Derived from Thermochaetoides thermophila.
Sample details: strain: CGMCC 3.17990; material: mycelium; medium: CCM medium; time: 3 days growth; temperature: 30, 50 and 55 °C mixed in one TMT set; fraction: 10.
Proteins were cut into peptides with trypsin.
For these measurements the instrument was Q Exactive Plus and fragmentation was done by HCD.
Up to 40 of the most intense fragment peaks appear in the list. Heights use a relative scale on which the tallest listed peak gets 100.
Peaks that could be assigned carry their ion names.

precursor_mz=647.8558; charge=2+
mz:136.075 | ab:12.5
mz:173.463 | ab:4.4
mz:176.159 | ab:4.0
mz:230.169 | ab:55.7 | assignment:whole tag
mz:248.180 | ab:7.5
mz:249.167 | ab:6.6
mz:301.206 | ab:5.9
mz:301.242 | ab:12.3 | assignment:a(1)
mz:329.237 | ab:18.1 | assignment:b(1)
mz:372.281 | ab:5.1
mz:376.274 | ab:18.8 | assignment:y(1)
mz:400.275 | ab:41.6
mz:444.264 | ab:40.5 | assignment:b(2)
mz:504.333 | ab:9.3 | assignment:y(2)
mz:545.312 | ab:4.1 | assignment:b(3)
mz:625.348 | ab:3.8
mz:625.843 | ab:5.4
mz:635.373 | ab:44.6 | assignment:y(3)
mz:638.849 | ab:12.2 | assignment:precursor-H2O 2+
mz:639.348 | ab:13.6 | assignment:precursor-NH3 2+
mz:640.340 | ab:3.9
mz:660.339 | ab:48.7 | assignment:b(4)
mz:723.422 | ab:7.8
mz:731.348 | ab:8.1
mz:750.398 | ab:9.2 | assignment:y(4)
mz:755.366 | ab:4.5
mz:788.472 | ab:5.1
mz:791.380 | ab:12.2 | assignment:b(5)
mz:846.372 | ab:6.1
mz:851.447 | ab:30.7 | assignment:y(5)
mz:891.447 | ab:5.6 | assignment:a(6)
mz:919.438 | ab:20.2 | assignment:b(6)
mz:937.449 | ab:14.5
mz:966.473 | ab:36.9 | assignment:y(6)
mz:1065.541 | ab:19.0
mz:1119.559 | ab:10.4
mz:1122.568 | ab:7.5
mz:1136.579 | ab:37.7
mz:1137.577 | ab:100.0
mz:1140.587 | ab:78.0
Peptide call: [+229.1629]-VDTDMQK[+229.1629] (confidence 0.99)
Elemental formula: C49[13C]8H97N11[15N]2O18S; Explained intensity: 50%; Source protein: Uncharacterized protein (CTHT_0012340, G0S149); Protein's organism: Chaetomium thermophilum